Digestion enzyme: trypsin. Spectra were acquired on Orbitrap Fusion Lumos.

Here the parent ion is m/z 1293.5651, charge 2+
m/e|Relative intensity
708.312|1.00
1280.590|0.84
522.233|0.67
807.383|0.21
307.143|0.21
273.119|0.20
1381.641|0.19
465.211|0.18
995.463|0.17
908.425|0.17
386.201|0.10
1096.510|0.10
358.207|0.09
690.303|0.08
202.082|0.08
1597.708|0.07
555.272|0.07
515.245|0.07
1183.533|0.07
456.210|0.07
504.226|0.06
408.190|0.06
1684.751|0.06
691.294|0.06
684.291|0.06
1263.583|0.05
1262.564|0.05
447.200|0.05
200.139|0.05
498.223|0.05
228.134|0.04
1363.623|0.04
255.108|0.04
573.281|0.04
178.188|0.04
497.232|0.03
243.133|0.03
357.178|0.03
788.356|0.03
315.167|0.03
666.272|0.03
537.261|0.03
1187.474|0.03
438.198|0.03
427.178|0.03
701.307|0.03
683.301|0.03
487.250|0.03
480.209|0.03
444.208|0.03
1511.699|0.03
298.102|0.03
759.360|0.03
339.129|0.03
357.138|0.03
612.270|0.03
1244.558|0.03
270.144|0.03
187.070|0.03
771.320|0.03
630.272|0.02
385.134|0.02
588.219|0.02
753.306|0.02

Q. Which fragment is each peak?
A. 307.14 -> y(2); 408.19 -> y(3); 465.21 -> y(4); 522.23 -> y(5); 708.31 -> y(6); 807.38 -> y(7); 908.43 -> y(8); 995.46 -> y(9); 1096.51 -> y(10); 1183.53 -> y(11); 1280.59 -> y(12); 1381.64 -> y(13); 1597.71 -> y(15); 1684.75 -> y(16); 273.12 -> b(3); 386.20 -> b(4); 515.25 -> b(5); 701.31 -> b(7); 447.20 -> y(4)-18; 504.23 -> y(5)-18; 690.30 -> y(6)-18; 691.29 -> y(6)-17; 1262.56 -> y(12)-18; 1263.58 -> y(12)-17; 1363.62 -> y(13)-18; 255.11 -> b(3)-18; 497.23 -> b(5)-18; 498.22 -> b(5)-17; 683.30 -> b(7)-18; 684.29 -> b(7)-17; 771.32 -> b(8)-17; 1187.47 -> b(12)-18; 358.21 -> a(4); 487.25 -> a(5); 187.07 -> int. EG; 200.14 -> int. NL-28; 202.08 -> int. SN; 228.13 -> int. NL; 243.13 -> int. LE; 315.17 -> int. SNL; 357.18 -> int. NLE; 444.21 -> int. SNLE

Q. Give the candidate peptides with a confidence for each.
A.
1. ASNLEGESNSSETPSTSTVWGGTC(+57.02)K	99%

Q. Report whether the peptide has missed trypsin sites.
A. No, none.

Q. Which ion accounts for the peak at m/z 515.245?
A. That peak, m/z 515.245, is b(5): the first 5 residues (ASNLE), charge 1+.

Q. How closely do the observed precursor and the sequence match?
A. m/z (calc) = 1293.5667; error = -1.2 ppm.